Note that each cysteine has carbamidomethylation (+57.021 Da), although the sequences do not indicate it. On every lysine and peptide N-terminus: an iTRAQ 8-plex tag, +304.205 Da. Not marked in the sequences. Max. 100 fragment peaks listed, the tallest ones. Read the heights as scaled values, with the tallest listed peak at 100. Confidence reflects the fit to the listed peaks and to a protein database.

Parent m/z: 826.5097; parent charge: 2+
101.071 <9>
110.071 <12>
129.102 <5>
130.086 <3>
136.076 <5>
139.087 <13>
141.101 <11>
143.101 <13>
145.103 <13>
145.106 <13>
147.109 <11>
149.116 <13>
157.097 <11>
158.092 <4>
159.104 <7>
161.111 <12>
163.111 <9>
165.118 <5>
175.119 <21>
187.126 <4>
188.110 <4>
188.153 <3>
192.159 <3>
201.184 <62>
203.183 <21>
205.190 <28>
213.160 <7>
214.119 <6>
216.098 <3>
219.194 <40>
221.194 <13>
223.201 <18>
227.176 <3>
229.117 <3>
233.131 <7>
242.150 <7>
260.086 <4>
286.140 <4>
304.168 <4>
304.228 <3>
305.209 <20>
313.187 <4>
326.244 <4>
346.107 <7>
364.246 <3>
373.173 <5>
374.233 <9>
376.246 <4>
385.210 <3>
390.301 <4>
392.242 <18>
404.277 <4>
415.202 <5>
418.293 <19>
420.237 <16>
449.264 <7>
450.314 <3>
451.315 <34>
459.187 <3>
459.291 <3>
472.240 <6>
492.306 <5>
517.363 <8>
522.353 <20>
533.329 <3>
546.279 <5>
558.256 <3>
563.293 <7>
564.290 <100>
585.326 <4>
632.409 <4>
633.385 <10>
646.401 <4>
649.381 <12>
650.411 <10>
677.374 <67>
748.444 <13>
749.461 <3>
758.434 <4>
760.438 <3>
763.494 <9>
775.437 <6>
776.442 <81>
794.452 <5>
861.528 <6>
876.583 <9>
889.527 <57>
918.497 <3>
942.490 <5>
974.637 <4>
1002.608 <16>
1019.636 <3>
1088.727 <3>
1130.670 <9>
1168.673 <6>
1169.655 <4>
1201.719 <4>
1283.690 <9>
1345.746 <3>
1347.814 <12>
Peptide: SGDLVLLQAK
Confidence in the match: 0.99
Chemical formula: C60[13C]14H130N18[15N]2O21; Precursor neutral mass: 1651.005 Da; Residues the ladder does not order: none
What each peak is: 101.071 is immonium Q; 213.160 is int(LV); 227.176 is int(LL); 229.117 is int(DL); 242.150 is int(LQ); 286.140 is int(GDL); 305.209 is cleaved tag; 313.187 is int(LQA); 326.244 is int(LVL); 364.246 is a_1; 392.242 is b_1; 449.264 is b_2; 451.315 is y_1; 522.353 is y_2; 546.279 is b_3-H2O; 564.290 is b_3; 633.385 is y_3-NH3; 649.381 is a_4; 650.411 is y_3; 677.374 is b_4; 748.444 is a_5; 758.434 is b_5-H2O; 763.494 is y_4; 776.442 is b_5; 861.528 is a_6; 876.583 is y_5; 889.527 is b_6; 1002.608 is b_7; 1088.727 is y_7; 1130.670 is b_8

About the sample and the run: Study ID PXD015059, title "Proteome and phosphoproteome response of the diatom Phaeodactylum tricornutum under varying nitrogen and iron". Biological source: Phaeodactylum tricornutum. Trypsin digestion, iTRAQ 8-plex labelling, fractionation, IMAC phosphopeptide enrichment for phospho runs, LC-MS/MS on LTQ Orbitrap Velos or Velos Pro. Experimental condition: material: cells. The peptides come from proteins digested with trypsin. Instrument for these spectra: LTQ Orbitrap Velos.